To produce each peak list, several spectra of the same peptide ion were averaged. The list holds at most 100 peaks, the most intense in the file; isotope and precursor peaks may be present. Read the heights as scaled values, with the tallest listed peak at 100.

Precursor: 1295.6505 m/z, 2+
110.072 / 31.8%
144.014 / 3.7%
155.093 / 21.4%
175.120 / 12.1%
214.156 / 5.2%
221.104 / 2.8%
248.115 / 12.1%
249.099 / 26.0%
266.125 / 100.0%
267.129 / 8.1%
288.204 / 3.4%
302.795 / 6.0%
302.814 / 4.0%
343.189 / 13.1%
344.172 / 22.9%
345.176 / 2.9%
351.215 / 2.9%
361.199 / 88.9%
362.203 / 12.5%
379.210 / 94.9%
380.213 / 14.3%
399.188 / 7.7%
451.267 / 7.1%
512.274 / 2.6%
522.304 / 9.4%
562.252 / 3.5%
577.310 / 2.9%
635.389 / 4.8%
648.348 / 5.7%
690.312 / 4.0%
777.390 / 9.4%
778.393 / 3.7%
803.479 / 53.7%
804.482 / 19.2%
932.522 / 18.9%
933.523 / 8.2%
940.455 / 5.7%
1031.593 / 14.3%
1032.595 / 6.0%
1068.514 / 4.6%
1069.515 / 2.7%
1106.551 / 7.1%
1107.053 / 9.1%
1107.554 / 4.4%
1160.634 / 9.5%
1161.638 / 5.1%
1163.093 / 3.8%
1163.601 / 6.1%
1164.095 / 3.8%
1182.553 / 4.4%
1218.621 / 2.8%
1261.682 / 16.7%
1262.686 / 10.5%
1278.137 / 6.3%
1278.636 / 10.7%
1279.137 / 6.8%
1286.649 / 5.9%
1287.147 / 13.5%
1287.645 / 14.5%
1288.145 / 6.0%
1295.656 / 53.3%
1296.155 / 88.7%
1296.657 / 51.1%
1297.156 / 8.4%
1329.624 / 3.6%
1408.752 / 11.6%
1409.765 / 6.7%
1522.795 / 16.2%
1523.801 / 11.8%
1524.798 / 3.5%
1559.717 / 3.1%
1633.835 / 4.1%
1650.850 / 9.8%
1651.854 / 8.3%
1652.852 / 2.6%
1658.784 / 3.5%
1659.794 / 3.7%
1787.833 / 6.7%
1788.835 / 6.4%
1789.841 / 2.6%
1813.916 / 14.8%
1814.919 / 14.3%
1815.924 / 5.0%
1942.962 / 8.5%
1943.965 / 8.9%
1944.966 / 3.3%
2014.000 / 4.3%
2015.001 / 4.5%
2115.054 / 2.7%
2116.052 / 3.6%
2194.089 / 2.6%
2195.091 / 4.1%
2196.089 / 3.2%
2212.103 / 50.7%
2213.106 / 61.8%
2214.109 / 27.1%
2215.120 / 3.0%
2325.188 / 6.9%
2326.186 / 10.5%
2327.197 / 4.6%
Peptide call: HQIPTAEYQNFTEVEPALAYLR (prob. 99%)
Mods: none | Formula: C118H176N30O36 | Bonds covered: 19 of 21 | Residues the ladder does not order: H1-Q2, P16-A17
Fragment assignments: 110.072 is H immonium, 175.120 is y1, 248.115 is b2-H2O, 249.099 is b2-NH3, 266.125 is b2, 267.129 is b2 M+1, 288.204 is y2, 351.215 is a3, 361.199 is b3-H2O, 362.203 is b3-H2O M+1, 379.210 is b3, 380.213 is b3 M+1, 399.188 is int. PTAE, 451.267 is y3, 522.304 is y4, 562.252 is int. PTAEY, 577.310 is b5, 635.389 is y5, 648.348 is b6, 690.312 is int. PTAEYQ, 777.390 is b7, 778.393 is b7 M+1, 803.479 is y7, 804.482 is y7 M+1, 932.522 is y8, 933.523 is y8 M+1, 940.455 is b8, 1031.593 is y9, 1032.595 is y9 M+1, 1068.514 is b9, 1069.515 is b9 M+1, 1106.551 is y19^2, 1107.053 is y19^2 M+1, 1107.554 is y19^2 M+2, 1160.634 is y10, 1161.638 is y10 M+1, 1163.093 is y20^2, 1163.601 is y20^2 M+1, 1164.095 is y20^2 M+2, 1182.553 is b10, 1218.621 is y21-NH3^2, 1261.682 is y11, 1262.686 is y11 M+1, 1286.649 is precursor-H2O^2, 1287.147 is precursor-NH3^2, 1287.645 is precursor-NH3^2 M+1, 1288.145 is precursor-NH3^2 M+2, 1295.656 is precursor^2, 1296.155 is precursor^2 M+1, 1296.657 is precursor^2 M+2, 1297.156 is precursor^2 M+3, 1329.624 is b11, 1408.752 is y12, 1409.765 is y12 M+1, 1522.795 is y13, 1523.801 is y13 M+1, 1524.798 is y13 M+2, 1559.717 is b13, 1633.835 is y14-NH3, 1650.850 is y14, 1651.854 is y14 M+1, 1652.852 is y14 M+2, 1658.784 is b14, 1659.794 is b14 M+1, 1787.833 is b15, 1788.835 is b15 M+1, 1789.841 is b15 M+2, 1813.916 is y15, 1814.919 is y15 M+1, 1815.924 is y15 M+2, 1942.962 is y16, 1943.965 is y16 M+1, 1944.966 is y16 M+2, 2014.000 is y17, 2015.001 is y17 M+1, 2115.054 is y18, 2116.052 is y18 M+1, 2194.089 is y19-H2O, 2195.091 is y19-H2O M+1, 2196.089 is y19-H2O M+2, 2212.103 is y19, 2213.106 is y19 M+1, 2214.109 is y19 M+2, 2215.120 is y19 M+3, 2325.188 is y20, 2326.186 is y20 M+1, 2327.197 is y20 M+2

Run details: The specimen is from Escherichia coli. Ion dissociation was performed by HCD.